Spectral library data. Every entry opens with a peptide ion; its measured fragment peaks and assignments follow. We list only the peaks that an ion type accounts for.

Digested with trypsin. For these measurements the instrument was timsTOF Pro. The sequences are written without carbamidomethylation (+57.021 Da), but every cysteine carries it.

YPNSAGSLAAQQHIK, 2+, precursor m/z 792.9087
260.193 1 y2
299.132 2 internal PNS
329.182 1 internal AGSL
375.164 2 b3
397.255 2 y3
444.186 2 b4-H2O
445.168 1 b4-NH3
462.196 3 b4
505.242 5 a5
515.226 2 b5-H2O
516.206 1 b5-NH3
525.310 4 y4
533.231 2 b5
562.314 2 y11^2
590.260 1 b6
653.367 2 y5
654.798 1 b13-NH3^2
662.845 3 y13^2
702.865 4 y14-NH3^2
719.855 3 b14^2
724.406 8 y6
773.349 2 b8-NH3
783.901 10 p-H2O^2
790.369 3 b8
795.442 17 y7
861.410 2 b9
908.529 6 y8
995.561 6 y9
1035.563 2 y10-NH3
1043.483 1 b11-NH3
1052.579 18 y10
1123.619 5 y11
1210.650 10 y12
1297.628 3 a13
1298.631 3 a13+i
1307.681 2 y13-NH3
1324.702 7 y13
1325.639 14 b13
1421.747 51 y14
1584.808 100 p
Estimated confidence: firm, 99%

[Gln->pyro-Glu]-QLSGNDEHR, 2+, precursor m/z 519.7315
197.128 3 a2
225.122 5 b2
249.099 7 internal EH-H2O
259.102 3 internal SGN
267.108 3 internal EH
294.144 9 b3-H2O
294.166 8 y2-H2O
312.153 5 b3
312.176 42 y2
327.136 8 y5-NH3^2
364.156 6 y6^2
374.131 12 internal SGND
423.208 17 y3-H2O
424.190 10 y3-NH3
441.218 56 y3
496.179 4 internal NDEH
511.217 4 p-NH3^2
538.235 7 y4-H2O
539.221 20 y4-NH3
556.247 69 y4
598.251 3 b6
653.259 24 y5-NH3
670.286 53 y5
709.302 5 y6-H2O
710.282 37 y6-NH3
727.309 100 y6
796.334 12 y7-H2O
797.315 35 y7-NH3
814.341 95 y7
Estimated confidence: firm, 99%

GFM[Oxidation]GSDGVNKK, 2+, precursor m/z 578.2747
275.209 13 y2
334.121 15 b3-H2O
345.153 7 b4-CH4SO
365.196 7 y7-H2O^2
389.250 18 y3
432.184 12 b5-CH4SO
476.241 11 y9^2
488.316 20 y4
517.764 7 y10-CH4SO^2
545.339 31 y5
549.763 16 y10^2
604.231 8 b7-CH4SO
660.374 30 y6
747.398 32 y7
786.398 39 y8-H2O
804.418 100 y8
887.457 40 y9-CH4SO
951.464 17 y9
Estimated confidence: firm, 99%